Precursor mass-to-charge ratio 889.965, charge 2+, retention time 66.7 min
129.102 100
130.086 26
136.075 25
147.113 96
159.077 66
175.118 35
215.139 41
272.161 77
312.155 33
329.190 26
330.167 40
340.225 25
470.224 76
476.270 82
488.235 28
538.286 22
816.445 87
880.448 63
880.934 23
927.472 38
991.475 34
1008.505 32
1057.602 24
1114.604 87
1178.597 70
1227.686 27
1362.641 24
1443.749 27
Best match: SALTDLGLQGM(+15.99)TVTEVK
Assignment confidence: firm
Modified residues: oxidation on M11
Elemental formula: C75H131N19O28S
Share of listed intensity explained: 73%
Measured neutral mass: 1777.915 Da
Order not shown by the fragments: S1-A2, T4-D5, L6-L8, G10-V13, T14-V16
Matched peaks:
129.102 y1-H2O
130.086 y1-NH3
147.113 y1
159.077 b2
215.139 LT internal
272.161 b3
312.155 LTD-H2O internal
330.167 LTD internal
470.224 b5-H2O
476.270 y4
488.235 b5
816.445 y8-CH4SO
880.448 y8
991.475 y9-NH3
1008.505 y9
1114.604 y11-CH4SO

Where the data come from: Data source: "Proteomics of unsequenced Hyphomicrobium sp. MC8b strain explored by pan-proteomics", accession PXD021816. Species of origin: Hyphomicrobium sp. MC8b. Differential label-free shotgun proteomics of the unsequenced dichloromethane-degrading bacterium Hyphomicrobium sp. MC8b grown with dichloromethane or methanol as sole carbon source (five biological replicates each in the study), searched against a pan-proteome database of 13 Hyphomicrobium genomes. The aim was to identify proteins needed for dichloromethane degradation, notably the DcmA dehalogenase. Conditions of this sample: strain: MC8b; material: cells; medium: mineral minimal medium; time: exponential phase; genome: PRJEB40967. Proteolysis was carried out with trypsin. Instrument used: Q Exactive HF.